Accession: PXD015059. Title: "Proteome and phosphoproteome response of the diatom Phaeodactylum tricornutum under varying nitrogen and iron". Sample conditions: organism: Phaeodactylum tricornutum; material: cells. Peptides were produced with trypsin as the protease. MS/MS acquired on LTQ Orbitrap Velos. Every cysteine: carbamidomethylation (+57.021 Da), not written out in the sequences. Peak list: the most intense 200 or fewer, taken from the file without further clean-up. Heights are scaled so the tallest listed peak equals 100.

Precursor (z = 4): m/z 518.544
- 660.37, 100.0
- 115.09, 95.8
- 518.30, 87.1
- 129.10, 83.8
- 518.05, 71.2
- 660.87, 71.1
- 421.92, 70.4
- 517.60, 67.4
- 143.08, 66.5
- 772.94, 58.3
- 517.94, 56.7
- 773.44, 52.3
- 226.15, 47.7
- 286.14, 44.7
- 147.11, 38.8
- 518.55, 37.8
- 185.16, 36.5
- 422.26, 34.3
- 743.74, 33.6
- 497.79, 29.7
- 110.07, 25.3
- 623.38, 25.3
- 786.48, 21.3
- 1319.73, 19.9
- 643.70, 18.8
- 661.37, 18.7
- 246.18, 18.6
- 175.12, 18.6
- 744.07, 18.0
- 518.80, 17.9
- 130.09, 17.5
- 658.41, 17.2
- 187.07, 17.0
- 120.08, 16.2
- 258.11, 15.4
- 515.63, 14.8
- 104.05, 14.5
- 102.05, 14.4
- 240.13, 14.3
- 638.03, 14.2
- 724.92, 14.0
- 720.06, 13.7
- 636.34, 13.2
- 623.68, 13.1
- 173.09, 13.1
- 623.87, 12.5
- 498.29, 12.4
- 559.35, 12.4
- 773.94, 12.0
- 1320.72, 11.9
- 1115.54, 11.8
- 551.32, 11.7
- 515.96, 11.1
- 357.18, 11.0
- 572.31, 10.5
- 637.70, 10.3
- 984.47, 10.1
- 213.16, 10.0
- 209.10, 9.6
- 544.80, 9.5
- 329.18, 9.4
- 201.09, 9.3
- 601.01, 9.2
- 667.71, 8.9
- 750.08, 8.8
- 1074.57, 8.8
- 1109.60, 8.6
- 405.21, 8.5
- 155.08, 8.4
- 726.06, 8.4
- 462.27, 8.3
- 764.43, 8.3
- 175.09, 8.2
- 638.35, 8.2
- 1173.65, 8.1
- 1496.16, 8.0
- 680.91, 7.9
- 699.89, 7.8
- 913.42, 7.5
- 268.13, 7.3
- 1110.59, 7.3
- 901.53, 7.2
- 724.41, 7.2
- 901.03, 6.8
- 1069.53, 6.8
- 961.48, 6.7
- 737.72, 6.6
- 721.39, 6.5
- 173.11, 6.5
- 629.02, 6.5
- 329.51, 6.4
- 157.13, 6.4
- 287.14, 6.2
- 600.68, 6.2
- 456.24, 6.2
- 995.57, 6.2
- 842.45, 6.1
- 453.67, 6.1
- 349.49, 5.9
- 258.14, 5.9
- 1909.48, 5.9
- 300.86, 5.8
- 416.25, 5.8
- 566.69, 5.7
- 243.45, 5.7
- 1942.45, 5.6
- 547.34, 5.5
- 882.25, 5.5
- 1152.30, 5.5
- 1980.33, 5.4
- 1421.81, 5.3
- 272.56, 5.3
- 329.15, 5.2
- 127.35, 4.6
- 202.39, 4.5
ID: AAEGVVPKPLDAHQVAELVK, very high, 99%
Formula: C93H155N25O28
Theoretical neutral mass: 2070.1473 Da
Bonds covered: 11 of 19
Observed mass: 2070.147 Da
Residues whose order the peaks leave open: G4-V6, P9-L10, H13-Q14, V15-L18
Marked peaks: 102.05: immonium E, 110.07: immonium H, 115.09: a2, 129.10: y1-H2O, 130.09: y1-NH3, 143.08: b2, 147.11: y1, 246.18: y2, 258.11: internal AEG, 268.13: internal EGV-H2O, 286.14: internal EGV, 287.14: internal EGV M+1, 357.18: internal AEGV, 462.27: y8^2+, 497.79: y9^2+, 498.29: y9^2+ M+1, 515.63: y14^3+, 551.32: internal PKPLD, 600.68: y17^3+, 643.70: y18^3+, 658.41: y6, 660.37: y12^2+, 660.87: y12^2+ M+1, 661.37: y12^2+ M+2, 724.41: y13^2+, 764.43: y14-NH3^2+, 772.94: y14^2+, 773.44: y14^2+ M+1, 773.94: y14^2+ M+2, 1109.60: y10, 1110.59: y10 M+1, 1319.73: y12